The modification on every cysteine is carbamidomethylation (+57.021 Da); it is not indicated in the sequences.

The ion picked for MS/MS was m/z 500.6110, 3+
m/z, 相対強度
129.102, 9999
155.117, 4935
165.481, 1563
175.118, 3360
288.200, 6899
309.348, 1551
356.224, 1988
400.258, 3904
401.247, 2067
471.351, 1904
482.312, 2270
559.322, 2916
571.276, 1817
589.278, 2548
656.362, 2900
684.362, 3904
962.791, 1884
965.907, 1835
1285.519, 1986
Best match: REVDAIKVEGDLR
Confidence: probable
Molecular formula: C63H110N20O22
Mass error: +0.5 ppm
Matched intensity: 27%
Bonds covered: 4 of 12
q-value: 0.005
Species: Streptococcus pneumoniae
Neutral mass: 1498.811 Da
Residues the ladder does not order: R1-A5, K7-D11
Peaks accounted for:
mz,ion
175.118,y1+
288.200,y2+
571.276,b5+
684.362,b6+

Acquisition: Species of origin: Streptococcus pneumoniae TIGR4. The sample: strain: TIGR4; material: purified 70S ribosome; genotype: wild type; extract: in-gel trypsin digest, three gel slices. Peptides were produced with trypsin as the protease. The instrument in this experiment was Q Exactive HF.